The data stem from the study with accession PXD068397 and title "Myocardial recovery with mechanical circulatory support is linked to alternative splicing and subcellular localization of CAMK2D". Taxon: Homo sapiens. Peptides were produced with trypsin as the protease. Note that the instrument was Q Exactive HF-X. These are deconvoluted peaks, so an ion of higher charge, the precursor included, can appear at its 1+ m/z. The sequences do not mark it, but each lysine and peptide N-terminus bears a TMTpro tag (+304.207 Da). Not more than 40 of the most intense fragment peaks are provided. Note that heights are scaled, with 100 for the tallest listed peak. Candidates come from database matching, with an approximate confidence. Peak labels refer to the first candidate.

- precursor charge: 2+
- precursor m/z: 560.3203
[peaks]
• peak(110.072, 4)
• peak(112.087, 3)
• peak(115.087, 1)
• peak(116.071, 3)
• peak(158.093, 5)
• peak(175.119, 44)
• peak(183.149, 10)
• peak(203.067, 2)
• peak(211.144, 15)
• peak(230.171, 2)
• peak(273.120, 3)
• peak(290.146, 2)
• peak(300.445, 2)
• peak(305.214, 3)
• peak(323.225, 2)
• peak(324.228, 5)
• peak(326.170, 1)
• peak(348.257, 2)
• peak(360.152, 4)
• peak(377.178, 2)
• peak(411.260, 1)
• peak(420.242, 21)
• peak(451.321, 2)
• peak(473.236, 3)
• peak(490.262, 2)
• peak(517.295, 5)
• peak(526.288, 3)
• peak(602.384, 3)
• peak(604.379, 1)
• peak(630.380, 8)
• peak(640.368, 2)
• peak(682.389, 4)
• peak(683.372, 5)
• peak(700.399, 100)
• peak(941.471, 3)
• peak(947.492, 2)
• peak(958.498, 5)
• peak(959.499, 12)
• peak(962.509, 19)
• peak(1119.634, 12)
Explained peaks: {"immonium R-NH3": 112.09, "y1-NH3": 158.09, "y1": 175.12, "int. PI-CO": 183.15, "int. SD": 203.07, "int. PI": 211.14, "y2-NH3": 273.12, "y2": 290.15, "tag ion": 305.21, "int. PII": 324.23, "y3-NH3": 360.15, "y3": 377.18, "int. PIIS": 411.26, "b1": 420.24, "y4-NH3": 473.24, "y4": 490.26, "b2": 517.30, "int. PIISD": 526.29, "a3": 602.38, "b3": 630.38, "y6-H2O": 682.39, "y6-NH3": 683.37, "y6": 700.40, "prec": 1119.63}
Plausible peptides:
- DPIISDR (0.99)
Modified residues: only the fixed ones
Theoretical neutral mass: 1118.6256 Da
Precursor mass error: +0.4 ppm
Cleavages seen: 6 of 6
Protein match: Creatine kinase M-type (CKM, P06732)
Position in protein: 90-96
Measured neutral mass: 1118.626 Da
Order taken from the database: none